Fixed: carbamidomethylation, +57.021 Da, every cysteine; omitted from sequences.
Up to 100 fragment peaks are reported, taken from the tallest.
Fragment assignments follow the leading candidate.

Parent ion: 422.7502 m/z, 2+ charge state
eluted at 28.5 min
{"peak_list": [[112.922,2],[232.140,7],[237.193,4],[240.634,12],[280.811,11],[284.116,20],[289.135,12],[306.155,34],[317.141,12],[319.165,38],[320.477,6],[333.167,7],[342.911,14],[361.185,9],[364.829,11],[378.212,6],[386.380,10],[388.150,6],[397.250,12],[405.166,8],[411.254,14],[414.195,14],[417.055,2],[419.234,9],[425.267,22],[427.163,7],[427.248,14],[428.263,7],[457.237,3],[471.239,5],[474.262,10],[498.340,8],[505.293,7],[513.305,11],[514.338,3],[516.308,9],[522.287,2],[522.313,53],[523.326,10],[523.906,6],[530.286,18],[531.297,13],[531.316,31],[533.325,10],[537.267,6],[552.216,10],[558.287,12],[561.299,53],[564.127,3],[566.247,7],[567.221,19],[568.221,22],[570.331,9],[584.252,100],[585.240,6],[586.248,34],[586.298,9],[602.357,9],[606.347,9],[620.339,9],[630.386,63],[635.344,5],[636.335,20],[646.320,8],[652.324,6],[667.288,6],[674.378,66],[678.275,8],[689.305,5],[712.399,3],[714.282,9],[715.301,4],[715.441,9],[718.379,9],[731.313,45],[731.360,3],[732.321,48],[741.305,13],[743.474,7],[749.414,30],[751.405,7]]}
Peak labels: 232.14 [y2 +GR], 361.19 [y3 +E], 474.26 [y4 +I], 561.30 [y5 +S], 674.38 [y6 +I], 457.24 [y4-NH3]
Proposed peptide: GIISIEGR
How sure: 0.90
Next best: none
PTMs: none | Calculated monoisotopic mass: 843.4814 Da | From protein: Chemotaxis protein CheW (cheW, O87715) | Protein positions: 129-136 | Order not shown by the fragments: G1-I2, G7-R8

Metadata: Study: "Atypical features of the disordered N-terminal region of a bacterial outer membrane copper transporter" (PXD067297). In terms of species, the sample is from Caulobacter vibrioides NA1000. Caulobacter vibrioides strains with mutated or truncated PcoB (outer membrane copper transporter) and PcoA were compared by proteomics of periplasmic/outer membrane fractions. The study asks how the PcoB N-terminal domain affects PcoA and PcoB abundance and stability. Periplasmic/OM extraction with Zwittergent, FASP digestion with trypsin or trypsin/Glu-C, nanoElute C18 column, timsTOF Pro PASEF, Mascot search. Conditions of this sample: strain: NA1000; medium: PYE. Proteins were digested with trypsin. Mass spectrometer: timsTOF Pro.